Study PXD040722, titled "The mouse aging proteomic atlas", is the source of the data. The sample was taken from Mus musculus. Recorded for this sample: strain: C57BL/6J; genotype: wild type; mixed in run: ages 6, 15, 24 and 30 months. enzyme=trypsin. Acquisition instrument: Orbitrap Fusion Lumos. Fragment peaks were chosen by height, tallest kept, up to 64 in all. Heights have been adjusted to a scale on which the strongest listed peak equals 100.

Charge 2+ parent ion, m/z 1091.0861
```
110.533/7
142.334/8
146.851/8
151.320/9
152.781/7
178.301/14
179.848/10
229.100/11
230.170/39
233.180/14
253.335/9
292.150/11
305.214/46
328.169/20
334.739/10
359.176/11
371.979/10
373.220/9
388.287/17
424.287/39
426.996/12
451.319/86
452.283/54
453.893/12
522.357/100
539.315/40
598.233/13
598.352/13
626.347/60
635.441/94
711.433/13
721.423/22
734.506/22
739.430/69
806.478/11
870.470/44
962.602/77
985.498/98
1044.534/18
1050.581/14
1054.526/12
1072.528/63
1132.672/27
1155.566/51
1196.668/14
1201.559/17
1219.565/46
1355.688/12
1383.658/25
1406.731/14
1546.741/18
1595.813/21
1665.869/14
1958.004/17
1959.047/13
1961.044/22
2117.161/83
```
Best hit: [TMTpro]-FSSLMDSM[Oxidation]PMVLAK[TMTpro] (99%)
Mods: a TMTpro tag on the N-terminus, oxidation on M8 and a TMTpro tag on K14
Chemical formula: C84[13C]14H163N17[15N]4O27S3
Explained intensity: 73%
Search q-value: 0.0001
Organism: Mus musculus
Observed mass: 2180.158 Da
Order taken from the database: P9-M10
Identified fragments:
- int(PM), 229.100
- tag ion, 305.214
- int(PMV), 328.169
- a1, 424.287
- y1, 451.319
- b1, 452.283
- y2, 522.357
- b2, 539.315
- a3, 598.352
- b3, 626.347
- y3, 635.441
- a4, 711.433
- b4-H2O, 721.423
- y4, 734.506
- b4, 739.430
- b5, 870.470
- y6, 962.602
- b6, 985.498
- a7, 1044.534
- b7-H2O, 1054.526
- b7, 1072.528
- y8-CH4SO, 1132.672
- b8-CH4SO, 1155.566
- y8, 1196.668
- b8-H2O, 1201.559
- b8, 1219.565
- b10-CH4SO, 1383.658
- b12-CH4SO, 1595.813